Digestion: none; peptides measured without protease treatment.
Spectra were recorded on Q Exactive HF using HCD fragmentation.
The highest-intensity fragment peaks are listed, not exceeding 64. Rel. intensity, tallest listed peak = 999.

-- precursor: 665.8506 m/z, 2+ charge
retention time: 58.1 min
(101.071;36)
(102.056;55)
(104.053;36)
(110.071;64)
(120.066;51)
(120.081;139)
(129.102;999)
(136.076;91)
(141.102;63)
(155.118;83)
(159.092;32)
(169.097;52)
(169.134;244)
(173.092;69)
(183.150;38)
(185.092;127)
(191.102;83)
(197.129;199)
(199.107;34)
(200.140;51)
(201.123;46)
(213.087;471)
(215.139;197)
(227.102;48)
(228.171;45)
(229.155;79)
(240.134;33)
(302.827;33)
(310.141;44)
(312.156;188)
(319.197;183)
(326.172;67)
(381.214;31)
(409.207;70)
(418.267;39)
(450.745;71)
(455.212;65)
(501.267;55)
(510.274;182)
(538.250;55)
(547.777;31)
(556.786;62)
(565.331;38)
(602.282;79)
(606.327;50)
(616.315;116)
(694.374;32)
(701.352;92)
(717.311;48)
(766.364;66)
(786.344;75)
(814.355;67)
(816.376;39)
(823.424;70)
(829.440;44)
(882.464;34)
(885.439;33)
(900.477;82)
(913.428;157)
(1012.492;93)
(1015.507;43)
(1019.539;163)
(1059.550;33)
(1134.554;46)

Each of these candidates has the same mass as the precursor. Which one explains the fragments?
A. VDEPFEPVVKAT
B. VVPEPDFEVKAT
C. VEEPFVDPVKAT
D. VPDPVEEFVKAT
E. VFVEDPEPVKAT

D (VPDPVEEFVKAT).

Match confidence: 99%
Peak annotations:
y1 +T 120.066
y2 +A 191.102
y3 +K 319.197
y4 +V 418.267
y5 +F 565.331
y6 +E 694.374
y7 +E 823.424
y9 +PV 1019.539
y9(2+) 510.274
y10 +D 1134.554
y11(2+) +P 616.315
b2 +VP 197.129
b3 +D 312.156
b4 +P 409.207
b7 +VEE 766.364
b8 +F 913.428
b9 +V 1012.492
b11(2+) +KA 606.327
y1-H2O 102.056
y2-H2O 173.092
y9-H2O(2+) 501.267
a2 169.134
a4 381.214
a8 885.439
internal PDP 310.141
internal PVE 326.172
internal PVEE 455.212
internal PDPVE 538.250
internal PVEEF 602.282
internal PVEEFV 701.352
immonium F 120.081